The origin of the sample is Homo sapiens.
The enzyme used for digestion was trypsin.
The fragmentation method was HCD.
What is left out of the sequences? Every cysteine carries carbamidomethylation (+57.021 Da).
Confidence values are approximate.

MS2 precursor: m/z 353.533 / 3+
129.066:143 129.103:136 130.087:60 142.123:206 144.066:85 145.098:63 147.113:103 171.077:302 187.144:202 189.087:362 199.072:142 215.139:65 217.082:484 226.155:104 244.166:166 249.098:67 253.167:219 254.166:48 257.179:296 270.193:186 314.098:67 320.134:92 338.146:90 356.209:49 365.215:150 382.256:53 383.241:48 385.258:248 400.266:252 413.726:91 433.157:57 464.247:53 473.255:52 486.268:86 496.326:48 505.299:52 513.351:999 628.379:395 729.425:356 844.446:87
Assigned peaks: 147.11: y1 +K; 244.17: y2 +P; 400.27: y3 +R; 513.35: y4 +I; 257.18: y4^2; 628.38: y5 +D; 729.43: y6 +T; 365.22: y6^2; 844.45: y7 +D; 473.26: y8^2 +T; 215.14: b2 +IT; 129.10: y1-H2O; 130.09: y1-NH3; 226.16: y2-H2O; 382.26: y3-H2O; 383.24: y3-NH3; 496.33: y4-NH3; 356.21: y6-H2O^2; 413.73: y7-H2O^2; 464.25: y8-H2O^2; 187.14: a2; 189.09: internal TD-CO; 199.07: internal TD-H2O; 217.08: internal TD; 270.19: internal IR; 433.16: internal TDTD; 486.27: internal TDIR
Best hit: ITDTDIRPK
Reliability: 99%
Bond coverage: 8 of 8
Organism: Homo sapiens